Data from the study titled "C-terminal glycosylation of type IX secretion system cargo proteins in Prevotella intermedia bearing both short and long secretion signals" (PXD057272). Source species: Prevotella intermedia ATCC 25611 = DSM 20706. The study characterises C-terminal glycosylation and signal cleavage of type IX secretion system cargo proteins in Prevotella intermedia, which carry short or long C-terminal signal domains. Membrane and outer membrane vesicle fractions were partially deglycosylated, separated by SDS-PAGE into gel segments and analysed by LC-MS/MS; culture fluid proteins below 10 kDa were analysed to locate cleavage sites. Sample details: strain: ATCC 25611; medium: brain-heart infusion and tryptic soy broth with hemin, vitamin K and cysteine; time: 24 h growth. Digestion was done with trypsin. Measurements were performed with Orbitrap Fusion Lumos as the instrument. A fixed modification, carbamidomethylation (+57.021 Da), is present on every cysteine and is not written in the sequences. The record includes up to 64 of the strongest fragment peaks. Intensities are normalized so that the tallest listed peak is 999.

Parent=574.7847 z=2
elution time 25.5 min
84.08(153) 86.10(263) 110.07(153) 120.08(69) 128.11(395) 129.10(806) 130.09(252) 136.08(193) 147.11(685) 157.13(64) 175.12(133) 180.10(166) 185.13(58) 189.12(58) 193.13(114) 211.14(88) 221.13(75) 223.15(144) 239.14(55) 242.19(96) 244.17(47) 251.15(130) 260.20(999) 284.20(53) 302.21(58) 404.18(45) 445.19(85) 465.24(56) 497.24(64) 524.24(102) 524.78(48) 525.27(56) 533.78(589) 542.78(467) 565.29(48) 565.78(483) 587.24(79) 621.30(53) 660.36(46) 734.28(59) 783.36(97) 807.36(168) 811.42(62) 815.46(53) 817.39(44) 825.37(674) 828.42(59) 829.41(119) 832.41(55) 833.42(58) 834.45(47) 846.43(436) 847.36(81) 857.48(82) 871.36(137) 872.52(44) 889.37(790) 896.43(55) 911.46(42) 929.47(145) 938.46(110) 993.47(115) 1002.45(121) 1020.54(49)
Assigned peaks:
| m/z | ion |
|---|---|
| 84.08 | imm(K-NH3) |
| 86.10 | imm(L/I) |
| 128.11 | a1 |
| 129.10 | y1-H2O |
| 130.09 | y1-NH3 |
| 147.11 | y1 |
| 239.14 | b2-CH4SO |
| 242.19 | y2-H2O |
| 260.20 | y2 |
| 445.19 | b7++ |
| 465.24 | y8-CH4SO++ |
| 497.24 | y8++ |
| 542.78 | p-CH4SO++ |
| 565.78 | p-H2O++ |
| 660.36 | y5 |
| 825.37 | b7-CH4SO |
| 828.42 | y7-H2O |
| 846.43 | y7 |
| 871.36 | b7-H2O |
| 889.37 | b7 |
| 929.47 | y8-CH4SO |
| 938.46 | b8-CH4SO |
| 993.47 | y8 |
| 1002.45 | b8 |
Candidates:
1. [Acetyl]-LM[Oxidation]GEREDLK (85%)
Intensity explained: 67%; Bonds covered: 5 of 8; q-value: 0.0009; Measured neutral mass: 1147.555 Da